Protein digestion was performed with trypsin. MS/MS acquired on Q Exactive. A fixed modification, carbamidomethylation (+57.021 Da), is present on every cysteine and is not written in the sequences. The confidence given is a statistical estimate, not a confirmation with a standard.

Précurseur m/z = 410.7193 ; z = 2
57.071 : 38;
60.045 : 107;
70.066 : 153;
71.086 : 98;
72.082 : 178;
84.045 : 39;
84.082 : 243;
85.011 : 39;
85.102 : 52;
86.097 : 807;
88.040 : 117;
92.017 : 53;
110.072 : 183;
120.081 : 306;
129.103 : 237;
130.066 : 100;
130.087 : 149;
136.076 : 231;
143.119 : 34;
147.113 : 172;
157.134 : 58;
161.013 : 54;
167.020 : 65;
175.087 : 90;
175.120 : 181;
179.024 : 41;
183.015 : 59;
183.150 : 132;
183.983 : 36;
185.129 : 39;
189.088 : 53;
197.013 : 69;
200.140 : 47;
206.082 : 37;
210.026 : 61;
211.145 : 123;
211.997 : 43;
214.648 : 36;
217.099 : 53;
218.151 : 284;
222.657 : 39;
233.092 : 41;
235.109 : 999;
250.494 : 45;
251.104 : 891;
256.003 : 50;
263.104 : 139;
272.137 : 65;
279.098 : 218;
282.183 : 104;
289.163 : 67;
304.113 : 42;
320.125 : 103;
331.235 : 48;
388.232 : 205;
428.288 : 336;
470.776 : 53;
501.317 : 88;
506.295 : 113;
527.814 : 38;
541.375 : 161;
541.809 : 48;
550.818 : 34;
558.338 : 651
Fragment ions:
m/z 72.082: imm. V
m/z 86.097: imm. L/I
m/z 88.040: a1
m/z 120.081: imm. F
m/z 175.120: y1
m/z 235.109: a2
m/z 263.104: b2
m/z 272.137: y2-NH3
m/z 289.163: y2
m/z 320.125: b3
m/z 388.232: y3
m/z 501.317: y4
m/z 558.338: y5
Ranked matches:
- DFGLVNR [0.98]
PTMs: none
Molecular formula: C36H57N11O11
Calculated monoisotopic mass: 819.4239 Da
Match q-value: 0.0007
Stretches of unproven order: D1-F2